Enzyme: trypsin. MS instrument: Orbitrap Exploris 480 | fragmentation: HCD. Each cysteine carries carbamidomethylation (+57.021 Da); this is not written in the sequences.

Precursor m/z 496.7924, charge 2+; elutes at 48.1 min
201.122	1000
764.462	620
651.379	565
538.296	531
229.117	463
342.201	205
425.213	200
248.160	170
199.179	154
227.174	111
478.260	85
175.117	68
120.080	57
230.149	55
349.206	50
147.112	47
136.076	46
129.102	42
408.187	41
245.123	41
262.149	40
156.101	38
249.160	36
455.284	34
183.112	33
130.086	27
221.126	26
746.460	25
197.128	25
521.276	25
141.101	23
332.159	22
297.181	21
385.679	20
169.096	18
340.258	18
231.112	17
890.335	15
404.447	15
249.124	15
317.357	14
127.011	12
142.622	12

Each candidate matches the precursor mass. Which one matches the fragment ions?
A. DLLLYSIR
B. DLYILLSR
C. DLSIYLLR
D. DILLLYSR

D. b and y ions matched to peaks: 7 for A, 4 for B, 3 for C and 9 for D.

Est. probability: 99%
Peak annotations:
mz,ion
136.076,imm. Y
175.117,y1
199.179,int(IL-CO)
201.122,a2
227.174,int(IL)
229.117,b2
245.123,y2-NH3
262.149,y2
340.258,int(ILL)
342.201,b3
408.187,y3-NH3
425.213,y3
455.284,b4
538.296,y4
651.379,y5
764.462,y6